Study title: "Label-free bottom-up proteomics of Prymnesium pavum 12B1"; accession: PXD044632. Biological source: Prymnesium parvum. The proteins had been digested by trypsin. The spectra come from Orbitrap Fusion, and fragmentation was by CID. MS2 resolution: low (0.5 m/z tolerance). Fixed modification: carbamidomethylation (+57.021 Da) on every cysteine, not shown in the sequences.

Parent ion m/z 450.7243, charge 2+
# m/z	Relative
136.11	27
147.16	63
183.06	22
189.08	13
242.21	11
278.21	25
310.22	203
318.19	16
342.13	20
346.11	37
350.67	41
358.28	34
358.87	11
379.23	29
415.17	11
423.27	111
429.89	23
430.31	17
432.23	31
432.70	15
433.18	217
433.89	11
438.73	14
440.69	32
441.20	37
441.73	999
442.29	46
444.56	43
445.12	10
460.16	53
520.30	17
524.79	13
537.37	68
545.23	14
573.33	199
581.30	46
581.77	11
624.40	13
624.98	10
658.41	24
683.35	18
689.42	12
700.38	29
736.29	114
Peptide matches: {"EAYNLYK": 0.99}
Mods: none
Calculated mass: 899.4389 Da
Share of listed intensity explained: 70%
Bonds covered: 5 of 6
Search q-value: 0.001
Organism: Prymnesium parvum
Fragment assignments:
136.11: Y immonium
147.16: y1+
183.06: b2-H2O+
310.22: y2+
346.11: b3-H2O+
350.67: y5++
423.27: y3+
441.73: precursor-H2O++
460.16: b4-H2O+
537.37: y4+
573.33: b5-H2O+
700.38: y5+
736.29: b6-H2O+